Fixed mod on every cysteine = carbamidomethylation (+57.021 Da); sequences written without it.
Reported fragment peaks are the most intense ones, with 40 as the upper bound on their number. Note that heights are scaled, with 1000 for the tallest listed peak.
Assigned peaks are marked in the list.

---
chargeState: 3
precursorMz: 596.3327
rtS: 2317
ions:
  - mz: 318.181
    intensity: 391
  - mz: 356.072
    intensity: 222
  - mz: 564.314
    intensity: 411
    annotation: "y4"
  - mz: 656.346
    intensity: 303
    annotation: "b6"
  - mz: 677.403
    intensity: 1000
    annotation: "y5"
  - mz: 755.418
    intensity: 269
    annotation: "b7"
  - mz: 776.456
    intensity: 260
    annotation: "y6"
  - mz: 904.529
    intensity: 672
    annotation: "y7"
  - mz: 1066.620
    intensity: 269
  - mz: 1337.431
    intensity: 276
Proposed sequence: MAKPLDVQQVLELFR
Est. probability: 90%
Alternative assignments: nothing close
Chemical formula: C81H135N21O22S
From protein: DNA-binding response regulator (MXAN_1093, Q1DDC0)
Location: 178-192
Organism: Myxococcus xanthus
Neutral mass: 1785.976 Da
Peptide ends: one end was not made by the enzyme
Order taken from the database: M1-D6, E12-R15

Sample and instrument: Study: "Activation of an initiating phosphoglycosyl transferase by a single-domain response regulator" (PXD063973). Sample: Myxococcus xanthus DK 1622. The sample: strain: DK1622 background; material: cells. Digested with trypsin. Tandem mass spectra were obtained on Orbitrap Exploris 480 by means of HCD fragmentation.